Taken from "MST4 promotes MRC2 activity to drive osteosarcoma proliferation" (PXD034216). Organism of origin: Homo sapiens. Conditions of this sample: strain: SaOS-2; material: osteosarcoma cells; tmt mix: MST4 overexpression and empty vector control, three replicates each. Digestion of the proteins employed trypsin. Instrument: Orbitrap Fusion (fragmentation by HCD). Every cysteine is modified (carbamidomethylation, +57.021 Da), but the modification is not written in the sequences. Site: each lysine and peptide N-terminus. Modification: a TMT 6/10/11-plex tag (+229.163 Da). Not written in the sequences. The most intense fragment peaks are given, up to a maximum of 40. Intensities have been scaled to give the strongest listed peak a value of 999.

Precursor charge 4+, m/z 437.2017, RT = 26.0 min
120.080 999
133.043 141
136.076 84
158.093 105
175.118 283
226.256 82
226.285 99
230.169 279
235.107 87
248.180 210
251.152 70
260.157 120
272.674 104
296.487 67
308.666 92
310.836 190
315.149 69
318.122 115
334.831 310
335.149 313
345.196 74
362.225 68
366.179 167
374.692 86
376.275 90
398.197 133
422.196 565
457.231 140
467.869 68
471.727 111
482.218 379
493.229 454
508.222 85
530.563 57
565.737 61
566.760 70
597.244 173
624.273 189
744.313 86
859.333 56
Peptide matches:
* DRDDRDFDFCR | 99%
Mods: only the fixed ones
Molecular formula: C69[13C]4H109N22[15N]O25S
Error: -0.8 ppm
Neutral mass: 1744.778 Da
Residues whose order the peaks leave open: none
Fragment assignments:
y1: 175.12
y2: 335.15
y3: 482.22
y4: 597.24
y5: 744.31
y6: 859.33
y7^2: 508.22
y8^2: 565.74
y10^3: 467.87
b1: 345.20
b2^2: 251.15
b3^2: 308.67
b4^2: 366.18
b5^3: 296.49
b6^3: 334.83
b8^3: 422.20
y1-NH3: 158.09
y2-NH3: 318.12
b6-NH3^2: 493.23
b7-NH3^2: 566.76
b8-NH3^2: 624.27
Imm-F: 120.08
Imm-C(cam): 133.04
intact tag: 230.17